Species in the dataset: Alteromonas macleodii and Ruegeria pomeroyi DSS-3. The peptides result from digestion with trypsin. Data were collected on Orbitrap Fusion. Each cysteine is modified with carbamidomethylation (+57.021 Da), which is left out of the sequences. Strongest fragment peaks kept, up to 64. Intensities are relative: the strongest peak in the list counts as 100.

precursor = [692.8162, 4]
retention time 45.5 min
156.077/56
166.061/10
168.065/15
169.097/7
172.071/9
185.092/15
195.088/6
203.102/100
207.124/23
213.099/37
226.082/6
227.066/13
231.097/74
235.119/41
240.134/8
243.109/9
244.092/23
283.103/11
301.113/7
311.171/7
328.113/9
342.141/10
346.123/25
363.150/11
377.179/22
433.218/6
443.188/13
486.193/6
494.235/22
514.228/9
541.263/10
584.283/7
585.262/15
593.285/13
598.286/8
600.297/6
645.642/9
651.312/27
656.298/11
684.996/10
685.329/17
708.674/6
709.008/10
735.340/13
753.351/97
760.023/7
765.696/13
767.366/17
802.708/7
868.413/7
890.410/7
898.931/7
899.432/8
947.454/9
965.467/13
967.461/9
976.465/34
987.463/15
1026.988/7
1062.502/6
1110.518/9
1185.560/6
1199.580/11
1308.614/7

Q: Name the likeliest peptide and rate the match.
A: TEDQGNATPSERAPEPTPHPAAATEGH
Match probability: 0.99

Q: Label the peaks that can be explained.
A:
- y_1, 156.077
- y_2, 213.099
- y_3, 342.141
- y_4, 443.188
- y_5, 514.228
- y_6, 585.262
- y_7, 656.298
- y_8, 753.351
- y_8++, 377.179
- y_9, 890.410
- y_10, 987.463
- y_10++, 494.235
- y_12, 1185.560
- y_12++, 593.285
- y_19++, 976.465
- y_19+++, 651.312
- y_20++, 1026.988
- y_20+++, 684.996
- y_21++, 1062.502
- y_21+++, 708.674
- y_23+++, 765.696
- b_2, 231.097
- b_3, 346.123
- y_2-H2O, 195.088
- y_8-H2O, 735.340
- y_12-H2O++, 584.283
- y_19-H2O++, 967.461
- y_22-H2O++, 1110.518
- b_3-H2O, 328.113
- a_2, 203.102
- internal AP, 169.097
- internal GN, 172.071
- internal PS, 185.092
- internal PH-CO, 207.124
- internal PH, 235.119
- internal PAA, 240.134
- internal GNA, 243.109
- internal DQ, 244.092
- internal DQG, 301.113
- internal PAAA, 311.171
- internal PTPH, 433.218
- internal PAAATE, 541.263
- y_20+++ 13C, 685.329
- y_21+++ 13C, 709.008

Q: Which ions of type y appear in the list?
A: y1, y2, y3, y4, y5, y6, y7, y8, y9, y10, y12, y19, y20, y21 and y23.

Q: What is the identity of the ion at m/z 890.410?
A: It is y_9 at m/z 890.410: the last 9 residues (HPAAATEGH), charge 1+.

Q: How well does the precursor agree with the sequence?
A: m/z (calc) = 692.8181; error = -2.8 ppm.

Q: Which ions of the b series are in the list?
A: b2 and b3.